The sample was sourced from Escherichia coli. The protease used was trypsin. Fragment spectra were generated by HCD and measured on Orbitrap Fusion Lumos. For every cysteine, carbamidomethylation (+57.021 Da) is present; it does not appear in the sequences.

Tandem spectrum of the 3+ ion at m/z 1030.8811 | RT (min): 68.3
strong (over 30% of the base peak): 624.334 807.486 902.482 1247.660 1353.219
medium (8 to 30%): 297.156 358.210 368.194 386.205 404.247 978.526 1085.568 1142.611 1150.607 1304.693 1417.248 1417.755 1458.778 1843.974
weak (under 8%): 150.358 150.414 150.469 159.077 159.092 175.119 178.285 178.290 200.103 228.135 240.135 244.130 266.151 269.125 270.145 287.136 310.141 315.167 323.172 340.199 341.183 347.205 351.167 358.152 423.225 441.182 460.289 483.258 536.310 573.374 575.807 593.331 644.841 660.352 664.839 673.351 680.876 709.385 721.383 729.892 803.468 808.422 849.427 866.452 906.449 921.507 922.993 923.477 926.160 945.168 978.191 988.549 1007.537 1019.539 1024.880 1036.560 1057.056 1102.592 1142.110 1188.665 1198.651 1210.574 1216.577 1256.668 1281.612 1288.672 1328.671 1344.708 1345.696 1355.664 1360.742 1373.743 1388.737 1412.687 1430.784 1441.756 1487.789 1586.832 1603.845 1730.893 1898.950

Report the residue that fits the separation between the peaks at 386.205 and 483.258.
The separation is 97.053, consistent with proline (P) at residue mass 97.053.

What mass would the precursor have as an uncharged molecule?
With 1.00728 as the proton mass, (m/z − 1.00728) × 3 = 3089.621 Da.

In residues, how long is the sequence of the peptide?
The peptide is 30 residues long.

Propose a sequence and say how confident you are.
ASVGAPPDILGPLGQNWGLPPMDPHIITAR - 99%

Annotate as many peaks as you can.
175.119 y1 | 347.205 y3 | 460.289 y4 | 573.374 y5 | 807.486 y7 | 404.247 y7^2 | 1150.607 y10 | 575.807 y10^2 | 1247.660 y11 | 624.334 y11^2 | 1360.742 y12 | 680.876 y12^2 | 1417.755 y13 | 709.385 y13^2 | 1603.845 y14 | 923.477 y16^2 | 1057.056 y19^2 | 1085.568 y20^2 | 1142.110 y21^2 | 1198.651 y22^2 | 1304.693 y24^2 | 1353.219 y25^2 | 1388.737 y26^2 | 1417.248 y27^2 | 945.168 y27^3 | 978.191 y28^3 | 159.077 b2 | 315.167 b4 | 386.205 b5 | 483.258 b6 | 808.422 b9 | 921.507 b10 | 978.526 b11 | 1188.665 b13 | 1373.743 b15 | 1487.789 b16 | 1730.893 b18 | 1843.974 b19 | 1586.832 y14-17 | 1344.708 y25-17^2 | 240.135 b3-18 | 297.156 b4-18 | 368.194 b5-18 | 358.210 a5 | 1024.880 prec-18^3 | 228.135 VGA internal | 244.130 SVG internal | 266.151 APP internal | 310.141 PPD internal | 323.172 GAPP internal | 358.152 NWG internal | 423.225 PPDI internal | 441.182 PPMD internal | 536.310 PPDIL internal | 593.331 PPDILG internal | 159.092 W immonium | 1142.611 y21^2 iso1
Likely also present: HSTGGVGDVTSLMLGPMVAACGGYIPMISGR (3+), giving 660.352 y6 | 1210.574 y11 | 1281.612 y12 | 1355.664 b14 | 1412.687 b15